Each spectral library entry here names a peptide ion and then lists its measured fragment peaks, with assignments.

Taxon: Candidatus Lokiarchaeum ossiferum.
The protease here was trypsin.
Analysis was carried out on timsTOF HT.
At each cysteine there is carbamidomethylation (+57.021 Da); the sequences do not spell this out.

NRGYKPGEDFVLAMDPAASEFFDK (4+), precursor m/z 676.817
(247.069, 38),
(262.135, 63) = y2,
(318.107, 82),
(355.155, 27),
(409.203, 48) = y3,
(457.209, 31),
(468.936, 75),
(483.581, 97),
(483.918, 98),
(491.234, 132) = b4,
(506.244, 1000) = y9^2+,
(506.736, 169),
(509.022, 26),
(545.933, 95),
(546.217, 61) = int(PGEDF),
(557.279, 83),
(563.748, 76) = y10^2+,
(564.759, 77),
(565.271, 106) = b15^3+,
(565.937, 75),
(583.785, 54),
(596.572, 70),
(597.621, 214) = b16^3+,
(615.631, 61),
(617.312, 74),
(619.313, 50),
(632.309, 325) = b11^2+,
(639.817, 56),
(645.317, 72),
(653.824, 54),
(672.245, 92),
(672.308, 72),
(672.326, 72) = precursor-18^4+,
(672.333, 89),
(672.568, 175) = precursor-17^4+,
(674.118, 96),
(674.304, 41),
(674.663, 121),
(674.851, 89),
(674.867, 42),
(679.337, 42),
(686.329, 169),
(688.430, 34),
(688.849, 163) = b12^2+,
(688.864, 58),
(689.351, 221) = b12^2+ isotope,
(701.870, 74),
(706.364, 26),
(711.342, 78),
(715.352, 55) = b13-18^2+,
(724.357, 96),
(724.369, 409) = b13^2+,
(724.381, 58),
(724.988, 64),
(740.322, 64),
(752.348, 46),
(754.874, 72),
(754.883, 71),
(759.375, 31),
(771.668, 90),
(772.347, 233) = y6,
(772.366, 30),
(772.376, 35),
(773.365, 65),
(788.391, 47),
(789.884, 151) = b14^2+,
(790.396, 48),
(790.404, 46),
(790.897, 75),
(798.392, 53),
(808.367, 27),
(825.385, 55) = y7-18,
(838.892, 68) = b15-17^2+,
(843.381, 583) = y7,
(844.403, 93) = y15^2+,
(844.413, 29),
(846.390, 44),
(847.389, 46),
(847.407, 481) = b15^2+,
(847.426, 26),
(847.902, 955) = b15^2+ isotope,
(848.424, 66),
(852.912, 89),
(902.422, 59),
(913.525, 55),
(914.427, 49) = y8,
(915.419, 71),
(916.436, 60),
(949.351, 49),
(958.516, 86),
(980.375, 25),
(1001.984, 82) = b19-17^2+,
(1002.502, 42),
(1011.471, 456) = y9,
(1012.488, 150),
(1012.514, 67),
(1088.557, 44),
(1126.518, 33) = y10,
(1128.527, 39),
(1203.473, 37)
Confidence: 99%

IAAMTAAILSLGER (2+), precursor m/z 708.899
(256.160, 129),
(282.175, 100),
(338.218, 101),
(339.200, 284),
(339.213, 95),
(344.713, 99),
(361.182, 395) = y3,
(361.190, 89),
(379.667, 90),
(387.160, 86),
(428.197, 95),
(443.224, 101),
(471.242, 81),
(476.244, 89),
(488.253, 105) = b5,
(491.729, 83),
(494.730, 133),
(495.723, 109),
(495.732, 288),
(498.257, 98),
(504.795, 119),
(506.754, 85),
(515.768, 82),
(517.791, 215),
(519.259, 89),
(519.782, 90),
(531.304, 101),
(538.253, 96),
(542.766, 80),
(551.751, 83),
(559.269, 84),
(559.306, 142),
(561.303, 496) = y5,
(565.276, 122),
(579.755, 119),
(586.298, 98),
(587.760, 101),
(602.343, 119),
(603.337, 135),
(608.813, 93),
(612.359, 83),
(612.816, 117),
(614.294, 134),
(626.362, 98),
(630.316, 140),
(630.329, 159) = b7,
(636.819, 85),
(645.932, 90),
(649.314, 88),
(652.356, 93) = y13^2+,
(659.309, 160),
(674.374, 360),
(674.389, 450) = y6,
(682.851, 100),
(699.893, 155) = precursor-18^2+,
(700.390, 761) = precursor-17^2+,
(713.819, 83),
(717.873, 141),
(722.828, 116),
(729.314, 98),
(738.308, 88),
(743.410, 192) = b8,
(746.829, 130),
(751.327, 108),
(787.470, 602) = y7,
(802.015, 99),
(812.396, 114),
(822.372, 83),
(858.470, 105),
(858.502, 938) = y8,
(859.517, 245),
(911.760, 96),
(925.525, 90) = b10-18,
(929.521, 89),
(929.536, 327) = y9,
(929.555, 138),
(972.481, 91),
(990.453, 738),
(990.474, 93),
(992.451, 183),
(1004.455, 127),
(1013.803, 105),
(1030.421, 115),
(1030.593, 1000) = y10,
(1031.581, 234),
(1034.579, 196),
(1035.568, 126),
(1035.586, 226),
(1076.138, 98),
(1129.525, 146),
(1161.625, 173) = y11,
(1161.642, 142),
(1176.516, 166),
(1190.660, 91),
(1232.668, 81) = y12,
(1233.646, 108),
(1234.684, 87),
(1238.548, 93),
(1246.614, 101),
(1287.552, 152)
Confidence: 99%